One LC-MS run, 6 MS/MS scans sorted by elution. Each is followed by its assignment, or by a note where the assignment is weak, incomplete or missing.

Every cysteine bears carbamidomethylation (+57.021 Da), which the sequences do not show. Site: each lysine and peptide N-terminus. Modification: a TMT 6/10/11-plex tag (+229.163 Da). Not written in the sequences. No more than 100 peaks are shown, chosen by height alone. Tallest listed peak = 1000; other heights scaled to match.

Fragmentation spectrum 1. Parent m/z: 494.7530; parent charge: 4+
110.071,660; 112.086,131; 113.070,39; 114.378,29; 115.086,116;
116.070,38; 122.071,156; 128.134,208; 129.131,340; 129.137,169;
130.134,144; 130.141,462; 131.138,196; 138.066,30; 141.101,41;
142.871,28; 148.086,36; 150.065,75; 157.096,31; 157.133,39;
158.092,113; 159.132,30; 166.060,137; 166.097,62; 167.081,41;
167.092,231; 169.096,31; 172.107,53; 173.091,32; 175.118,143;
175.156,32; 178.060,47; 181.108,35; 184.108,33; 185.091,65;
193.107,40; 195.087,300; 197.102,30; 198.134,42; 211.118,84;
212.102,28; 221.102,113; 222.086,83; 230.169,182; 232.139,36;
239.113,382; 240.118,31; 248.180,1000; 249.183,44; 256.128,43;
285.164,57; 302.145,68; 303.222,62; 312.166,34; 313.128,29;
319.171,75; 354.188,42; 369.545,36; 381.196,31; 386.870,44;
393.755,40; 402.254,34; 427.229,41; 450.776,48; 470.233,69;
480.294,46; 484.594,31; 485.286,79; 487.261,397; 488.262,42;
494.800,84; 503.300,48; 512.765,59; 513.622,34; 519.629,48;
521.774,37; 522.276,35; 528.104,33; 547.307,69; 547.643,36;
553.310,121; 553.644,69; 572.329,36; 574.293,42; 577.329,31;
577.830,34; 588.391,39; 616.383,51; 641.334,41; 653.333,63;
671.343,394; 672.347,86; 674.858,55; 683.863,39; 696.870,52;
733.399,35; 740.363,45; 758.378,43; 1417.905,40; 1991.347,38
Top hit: T[Phospho]HTTALAGRSPSPASGR
Estimated confidence: weak
Runners-up: THTT[Phospho]ALAGRSPSPASGR (very weak); THTTALAGRS[Phospho]PSPASGR (very weak)
These differ only in where the modification sits.
Protein: Serine/arginine repetitive matrix protein 2 (SRRM2, Q9UQ35) | Neutral mass: 1974.983 Da
Fragment annotation, assuming the first: 110.071 H immonium, 112.086 R-NH3 immonium, 128.134 reporter, 129.131 reporter, 129.137 reporter, 130.134 reporter, 130.141 reporter, 131.138 reporter, 158.092 y(1)-NH3, 175.118 y(1), 230.169 cleaved tag, 232.139 y(2), 256.128 internal SPA, 285.164 internal AGR, 302.145 y(3)-NH3, 319.171 y(3), 470.233 y(5)-NH3, 487.261 y(5), 488.262 y(5) 13C, 512.765 y(11)-H2O++, 521.774 y(11)++, 522.276 y(11)++ 13C, 574.293 y(6), 653.333 b(10)++, 671.343 y(7), 672.347 y(7) 13C, 740.363 y(8)-H2O, 758.378 y(8)

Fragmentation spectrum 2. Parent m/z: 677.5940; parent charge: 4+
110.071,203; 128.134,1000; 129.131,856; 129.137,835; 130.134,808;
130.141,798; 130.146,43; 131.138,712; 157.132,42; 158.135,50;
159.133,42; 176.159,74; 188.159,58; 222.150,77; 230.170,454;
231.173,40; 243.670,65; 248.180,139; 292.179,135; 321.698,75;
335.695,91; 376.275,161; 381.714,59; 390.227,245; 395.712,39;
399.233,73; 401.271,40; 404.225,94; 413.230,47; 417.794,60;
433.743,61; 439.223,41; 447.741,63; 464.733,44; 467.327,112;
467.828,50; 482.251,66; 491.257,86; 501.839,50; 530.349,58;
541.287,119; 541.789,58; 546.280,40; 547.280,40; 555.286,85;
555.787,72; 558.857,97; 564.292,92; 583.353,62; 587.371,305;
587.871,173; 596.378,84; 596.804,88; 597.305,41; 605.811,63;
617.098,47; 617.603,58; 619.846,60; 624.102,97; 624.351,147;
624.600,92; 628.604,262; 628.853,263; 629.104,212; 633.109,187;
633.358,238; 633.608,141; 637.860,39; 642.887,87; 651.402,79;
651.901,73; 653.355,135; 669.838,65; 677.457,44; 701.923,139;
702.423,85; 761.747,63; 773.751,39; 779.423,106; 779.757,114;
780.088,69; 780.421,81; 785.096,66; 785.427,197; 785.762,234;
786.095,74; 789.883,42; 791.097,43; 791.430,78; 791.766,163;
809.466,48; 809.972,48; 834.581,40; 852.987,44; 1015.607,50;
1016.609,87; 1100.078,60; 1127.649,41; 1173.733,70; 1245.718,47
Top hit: GRAS[Phospho]SHSSQTQGGGS[Phospho]VTKK
Estimated confidence: strong
Runners-up: GRASS[Phospho]HSSQTQGGGS[Phospho]VTKK (very weak)
These differ only in where the modification sits.
Intensity explained: 60% | Backbone bonds with an ion: 4 of 18 | Protein: Prelamin-A/C (LMNA, P02545) | Neutral mass: 2706.347 Da
Fragment annotation, assuming the first: 110.071 H immonium, 128.134 reporter, 129.131 reporter, 129.137 reporter, 130.134 reporter, 130.141 reporter, 130.146 reporter, 131.138 reporter, 222.150 b(2)++, 230.170 cleaved tag, 231.173 cleaved tag 13C, 292.179 b(4)-H3PO4++, 335.695 b(5)-H3PO4++, 376.275 y(1), 404.225 b(6)-H3PO4++, 417.794 y(3)++, 447.741 b(7)-H3PO4++, 467.327 y(4)++, 467.828 y(4)++ 13C, 491.257 b(8)-H3PO4++, 501.839 y(5)-H3PO4++, 530.349 y(6)-H3PO4++, 555.286 b(9)-H3PO4++, 555.787 b(9)-H3PO4++ 13C, 558.857 y(7)-H3PO4++, 583.353 b(4)-H3PO4, 587.371 y(8)-H3PO4++, 587.871 y(8)-H3PO4++ 13C, 605.811 b(10)-H3PO4++, 651.402 y(9)-H3PO4++, 651.901 y(9)-H3PO4++ 13C, 669.838 b(11)-H3PO4++, 701.923 y(10)-H3PO4++, 702.423 y(10)-H3PO4++ 13C, 809.466 y(12)-H3PO4++, 809.972 y(12)-H3PO4++ 13C, 834.581 y(3), 852.987 y(13)-H3PO4++, 1173.733 y(8)-H3PO4

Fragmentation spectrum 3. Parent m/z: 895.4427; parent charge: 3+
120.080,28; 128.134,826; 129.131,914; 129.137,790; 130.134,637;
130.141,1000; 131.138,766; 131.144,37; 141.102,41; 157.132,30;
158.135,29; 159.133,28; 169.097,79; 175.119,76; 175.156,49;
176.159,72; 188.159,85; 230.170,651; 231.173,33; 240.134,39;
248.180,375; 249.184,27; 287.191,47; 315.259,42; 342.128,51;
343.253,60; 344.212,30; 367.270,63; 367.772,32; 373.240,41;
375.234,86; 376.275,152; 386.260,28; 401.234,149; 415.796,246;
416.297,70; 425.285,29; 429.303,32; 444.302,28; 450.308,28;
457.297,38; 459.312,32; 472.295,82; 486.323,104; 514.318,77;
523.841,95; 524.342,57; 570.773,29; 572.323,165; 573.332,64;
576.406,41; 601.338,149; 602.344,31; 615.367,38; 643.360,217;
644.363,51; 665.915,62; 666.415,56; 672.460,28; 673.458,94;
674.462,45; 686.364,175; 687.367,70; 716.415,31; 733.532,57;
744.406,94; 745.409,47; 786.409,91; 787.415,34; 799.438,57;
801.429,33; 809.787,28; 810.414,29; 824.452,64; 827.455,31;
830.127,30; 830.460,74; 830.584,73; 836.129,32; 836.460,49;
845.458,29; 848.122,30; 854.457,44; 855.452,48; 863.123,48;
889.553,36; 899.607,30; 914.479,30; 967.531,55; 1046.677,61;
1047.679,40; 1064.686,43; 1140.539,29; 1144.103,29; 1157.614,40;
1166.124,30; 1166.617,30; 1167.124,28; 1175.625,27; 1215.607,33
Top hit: GNIETTS[Phospho]EDGQVFS[Phospho]PKK
Estimated confidence: strong
Runners-up: GNIETT[Phospho]SEDGQVFS[Phospho]PKK (very weak)
These differ only in where the modification sits.
Intensity explained: 69% | Backbone bonds with an ion: 9 of 16 | Protein: Zinc finger CCCH domain-containing protein 13 (ZC3H13, Q5T200) | Neutral mass: 2683.306 Da
Fragment annotation, assuming the first: 120.080 F immonium, 128.134 reporter, 129.131 reporter, 129.137 reporter, 130.134 reporter, 130.141 reporter, 131.138 reporter, 131.144 reporter, 230.170 cleaved tag, 231.173 cleaved tag 13C, 287.191 b(1), 367.270 y(2)++, 367.772 y(2)++ 13C, 373.240 a(2), 376.275 y(1), 401.234 b(2), 415.796 y(3)++, 416.297 y(3)++ 13C, 450.308 y(4)-H3PO4++, 486.323 a(3), 514.318 b(3), 523.841 y(5)-H3PO4++, 524.342 y(5)-H3PO4++ 13C, 615.367 a(4), 643.360 b(4), 644.363 b(4) 13C, 665.915 y(8)-H3PO4++, 666.415 y(8)-H3PO4++ 13C, 716.415 a(5), 733.532 y(2), 744.406 b(5), 745.409 b(5) 13C, 830.584 y(3), 845.458 b(6), 899.607 y(4)-H3PO4, 914.479 b(7)-H3PO4, 1046.677 y(5)-H3PO4, 1047.679 y(5)-H3PO4 13C

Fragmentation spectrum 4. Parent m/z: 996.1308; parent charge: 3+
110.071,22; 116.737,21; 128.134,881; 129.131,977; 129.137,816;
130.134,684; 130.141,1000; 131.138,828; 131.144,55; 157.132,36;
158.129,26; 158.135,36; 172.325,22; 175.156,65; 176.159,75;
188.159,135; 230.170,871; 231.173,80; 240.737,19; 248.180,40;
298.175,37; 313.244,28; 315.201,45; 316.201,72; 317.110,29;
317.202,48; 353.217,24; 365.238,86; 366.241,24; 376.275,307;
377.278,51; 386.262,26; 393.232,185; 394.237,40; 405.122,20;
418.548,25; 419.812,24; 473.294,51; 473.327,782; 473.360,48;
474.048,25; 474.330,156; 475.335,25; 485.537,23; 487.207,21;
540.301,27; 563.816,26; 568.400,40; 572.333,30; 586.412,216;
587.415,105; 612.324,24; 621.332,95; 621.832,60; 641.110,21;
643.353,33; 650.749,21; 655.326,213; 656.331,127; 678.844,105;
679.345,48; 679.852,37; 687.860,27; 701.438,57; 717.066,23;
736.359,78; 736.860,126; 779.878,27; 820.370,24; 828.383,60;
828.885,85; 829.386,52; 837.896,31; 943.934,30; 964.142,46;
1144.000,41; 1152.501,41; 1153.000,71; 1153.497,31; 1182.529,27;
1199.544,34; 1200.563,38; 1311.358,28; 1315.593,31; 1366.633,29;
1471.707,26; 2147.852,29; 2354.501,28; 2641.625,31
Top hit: YFDNKDDDSDTETS[Phospho]NDLPK
Estimated confidence: very weak
Runners-up: YFDNKDDDS[Phospho]DTETSNDLPK (very weak); YFDNKDDDSDTET[Phospho]SNDLPK (very weak); YFDNKDDDSDT[Phospho]ETSNDLPK (very weak)
These differ only in where the modification sits.
Protein: Zinc finger protein 639 (ZNF639, Q9UID6) | Neutral mass: 2985.371 Da
Fragment annotation, assuming the first: 128.134 reporter, 129.131 reporter, 129.137 reporter, 130.134 reporter, 130.141 reporter, 131.138 reporter, 131.144 reporter, 230.170 cleaved tag, 231.173 cleaved tag 13C, 365.238 a(1), 366.241 a(1) 13C, 376.275 y(1), 377.278 y(1) 13C, 393.232 b(1), 394.237 b(1) 13C, 473.294 internal KD, 473.327 y(2), 474.330 y(2) 13C, 475.335 y(2) 13C2, 540.301 b(2), 563.816 b(5)++, 568.400 y(3)-H2O, 586.412 y(3), 587.415 y(3) 13C, 612.324 b(6)-H2O++, 621.332 b(6)++, 621.832 b(6)++ 13C, 655.326 b(3), 656.331 b(3) 13C, 678.844 b(7)++, 679.345 b(7)++ 13C, 679.852 b(7)++ 13C2, 701.438 y(4), 736.359 b(8)++, 736.860 b(8)++ 13C, 779.878 b(9)++, 828.383 b(10)-H2O++, 828.885 b(10)-H2O++ 13C, 829.386 b(10)-H2O++ 13C2, 1471.707 b(8)

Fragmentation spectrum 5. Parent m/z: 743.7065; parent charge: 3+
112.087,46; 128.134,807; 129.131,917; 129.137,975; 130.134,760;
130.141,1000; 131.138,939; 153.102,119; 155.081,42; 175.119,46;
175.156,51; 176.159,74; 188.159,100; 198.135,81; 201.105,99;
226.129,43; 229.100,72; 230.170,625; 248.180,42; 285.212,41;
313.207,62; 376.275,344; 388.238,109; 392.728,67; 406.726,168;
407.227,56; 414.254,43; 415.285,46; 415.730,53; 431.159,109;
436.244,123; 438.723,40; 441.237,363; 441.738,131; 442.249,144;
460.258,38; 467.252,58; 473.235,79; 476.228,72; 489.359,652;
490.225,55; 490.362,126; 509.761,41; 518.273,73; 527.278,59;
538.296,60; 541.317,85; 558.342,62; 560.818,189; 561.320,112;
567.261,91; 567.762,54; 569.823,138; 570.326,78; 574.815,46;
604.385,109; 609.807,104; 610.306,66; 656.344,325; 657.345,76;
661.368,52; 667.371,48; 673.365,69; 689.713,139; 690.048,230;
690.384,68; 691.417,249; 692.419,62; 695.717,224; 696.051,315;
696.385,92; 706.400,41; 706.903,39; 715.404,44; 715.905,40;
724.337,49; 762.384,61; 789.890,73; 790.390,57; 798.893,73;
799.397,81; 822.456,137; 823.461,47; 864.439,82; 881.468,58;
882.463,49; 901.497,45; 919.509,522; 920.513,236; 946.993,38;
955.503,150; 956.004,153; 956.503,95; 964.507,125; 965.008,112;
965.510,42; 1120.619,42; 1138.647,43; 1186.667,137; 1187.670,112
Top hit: M[Oxidation]EVDRS[Phospho]PGLPMSDLK
Estimated confidence: very strong
Runners-up: nothing close
Intensity explained: 62% | Backbone bonds with an ion: 8 of 14 | Protein: Myosin phosphatase Rho-interacting protein (MPRIP, Q6WCQ1) | Neutral mass: 2228.098 Da
Fragment annotation: 112.087 R-NH3 immonium, 128.134 reporter, 129.131 reporter, 129.137 reporter, 130.134 reporter, 130.141 reporter, 131.138 reporter, 230.170 cleaved tag, 376.275 y(1), 431.159 internal PMSD, 438.723 b(5)++, 442.249 b(2)-CH4SO, 460.258 y(6)++, 473.235 b(6)-H3PO4++, 489.359 y(2), 490.362 y(2) 13C, 541.317 b(3)-CH4SO, 604.385 y(3), 656.344 b(4)-CH4SO, 657.345 b(4)-CH4SO 13C, 691.417 y(4), 692.419 y(4) 13C, 706.400 y(11)-H3PO4++, 706.903 y(11)-H3PO4++ 13C, 822.456 y(5), 823.461 y(5) 13C, 901.497 y(6)-H2O, 919.509 y(6), 920.513 y(6) 13C, 1186.667 y(9), 1187.670 y(9) 13C

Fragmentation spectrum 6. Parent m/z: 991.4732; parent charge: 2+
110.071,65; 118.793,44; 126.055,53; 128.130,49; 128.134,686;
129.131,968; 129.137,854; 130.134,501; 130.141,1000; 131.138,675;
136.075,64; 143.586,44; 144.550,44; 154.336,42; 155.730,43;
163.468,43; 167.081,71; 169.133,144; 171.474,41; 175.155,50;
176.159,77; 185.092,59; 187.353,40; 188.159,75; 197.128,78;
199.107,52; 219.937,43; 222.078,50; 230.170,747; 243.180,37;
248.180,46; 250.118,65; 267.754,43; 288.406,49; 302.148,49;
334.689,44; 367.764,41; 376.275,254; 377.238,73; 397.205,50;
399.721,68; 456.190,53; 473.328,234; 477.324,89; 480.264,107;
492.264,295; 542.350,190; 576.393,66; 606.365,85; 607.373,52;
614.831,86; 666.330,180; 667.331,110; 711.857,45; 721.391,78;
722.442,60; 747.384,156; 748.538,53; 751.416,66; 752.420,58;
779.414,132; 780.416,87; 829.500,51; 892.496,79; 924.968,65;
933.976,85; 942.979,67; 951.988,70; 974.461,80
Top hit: FDSSLLS[Phospho]SDDETK
Estimated confidence: weak
Runners-up: FDSSLLSS[Phospho]DDETK (weak)
These differ only in where the modification sits.
Protein: DNA excision repair protein ERCC-5 (ERCC5, P28715) | Neutral mass: 1980.932 Da
Fragment annotation, assuming the first: 128.130 reporter, 128.134 reporter, 129.131 reporter, 129.137 reporter, 130.134 reporter, 130.141 reporter, 131.138 reporter, 230.170 cleaved tag, 376.275 y(1), 377.238 b(1), 477.324 y(2), 492.264 b(2), 606.365 y(3), 607.373 y(3) 13C, 666.330 b(4), 667.331 b(4) 13C, 721.391 y(4), 751.416 a(5), 752.420 a(5) 13C, 779.414 b(5), 780.416 b(5) 13C, 892.496 b(6)

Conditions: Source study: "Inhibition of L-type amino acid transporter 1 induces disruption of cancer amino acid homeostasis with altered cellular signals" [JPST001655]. In terms of species, the sample is from Homo sapiens. Conditions of this sample: material: biliary tract cancer cells; strain: KKU-100; time: 30 min; extract: Fe(III)-IMAC phosphopeptide enrichment. Cleavage enzyme: trypsin. The spectra were recorded on Q Exactive.